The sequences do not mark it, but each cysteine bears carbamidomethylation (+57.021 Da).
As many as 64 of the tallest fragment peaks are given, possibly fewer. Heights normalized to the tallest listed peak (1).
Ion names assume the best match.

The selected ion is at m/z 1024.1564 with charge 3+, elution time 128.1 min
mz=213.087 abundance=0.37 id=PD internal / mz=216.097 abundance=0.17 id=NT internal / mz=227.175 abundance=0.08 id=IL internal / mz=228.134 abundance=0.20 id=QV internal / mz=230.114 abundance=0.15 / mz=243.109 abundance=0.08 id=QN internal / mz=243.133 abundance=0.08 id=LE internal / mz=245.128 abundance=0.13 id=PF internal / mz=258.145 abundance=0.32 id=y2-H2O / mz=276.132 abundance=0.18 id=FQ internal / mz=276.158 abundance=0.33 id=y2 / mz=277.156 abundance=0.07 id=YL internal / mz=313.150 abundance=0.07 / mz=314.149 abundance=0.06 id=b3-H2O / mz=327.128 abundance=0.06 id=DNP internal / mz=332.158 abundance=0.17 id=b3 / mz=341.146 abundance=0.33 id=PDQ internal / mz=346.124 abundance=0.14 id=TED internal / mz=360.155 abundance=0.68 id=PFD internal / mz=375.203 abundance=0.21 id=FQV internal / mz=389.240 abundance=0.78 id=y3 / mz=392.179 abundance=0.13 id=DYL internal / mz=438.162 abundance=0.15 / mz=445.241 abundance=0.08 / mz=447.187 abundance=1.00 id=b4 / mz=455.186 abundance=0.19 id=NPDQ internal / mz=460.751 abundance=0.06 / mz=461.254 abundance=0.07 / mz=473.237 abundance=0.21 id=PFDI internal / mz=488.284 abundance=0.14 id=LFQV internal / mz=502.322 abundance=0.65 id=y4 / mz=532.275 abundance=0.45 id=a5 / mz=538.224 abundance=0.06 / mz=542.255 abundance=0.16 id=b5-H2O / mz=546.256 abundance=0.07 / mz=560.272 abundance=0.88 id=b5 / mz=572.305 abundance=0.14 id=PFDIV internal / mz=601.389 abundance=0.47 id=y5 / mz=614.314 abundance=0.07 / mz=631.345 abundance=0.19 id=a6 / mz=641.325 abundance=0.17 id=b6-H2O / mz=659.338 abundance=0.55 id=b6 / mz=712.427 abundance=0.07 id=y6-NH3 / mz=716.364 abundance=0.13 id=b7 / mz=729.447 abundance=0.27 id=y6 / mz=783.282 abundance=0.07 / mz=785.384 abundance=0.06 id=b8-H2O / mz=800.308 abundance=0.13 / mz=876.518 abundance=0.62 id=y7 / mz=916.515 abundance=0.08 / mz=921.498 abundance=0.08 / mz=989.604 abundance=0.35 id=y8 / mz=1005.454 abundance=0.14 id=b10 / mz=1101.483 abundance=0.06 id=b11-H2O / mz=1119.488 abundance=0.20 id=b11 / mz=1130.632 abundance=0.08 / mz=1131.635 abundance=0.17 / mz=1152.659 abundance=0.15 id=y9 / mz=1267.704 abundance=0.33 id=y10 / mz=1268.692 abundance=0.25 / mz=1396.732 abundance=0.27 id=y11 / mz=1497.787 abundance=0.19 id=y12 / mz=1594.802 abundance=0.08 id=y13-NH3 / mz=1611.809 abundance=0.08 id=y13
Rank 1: SPFDIVGSSDNPDQNTEDYLFQVILEK (confident, 99%)
Monoisotopic mass: 3069.4455 Da
Mass error: +0.6 ppm
Matched intensity: 89%
Backbone bonds with an ion: 19 of 26
Species: Homo sapiens
Precursor neutral mass: 3069.447 Da
Stretches of unproven order: S1-F3, S8-D10, P12-Q14, E26-K27

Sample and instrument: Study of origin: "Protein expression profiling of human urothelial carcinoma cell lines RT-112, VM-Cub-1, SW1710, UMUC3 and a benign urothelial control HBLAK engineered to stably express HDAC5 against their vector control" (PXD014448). Source organism: Homo sapiens. Sample details: strain: UM-UC-3; material: cultured cells; genotype: empty vector control; health: urothelial carcinoma; medium: DMEM GlutaMAX with 10% fetal calf serum. Proteolysis: trypsin. Data were collected with HCD fragmentation on Q Exactive.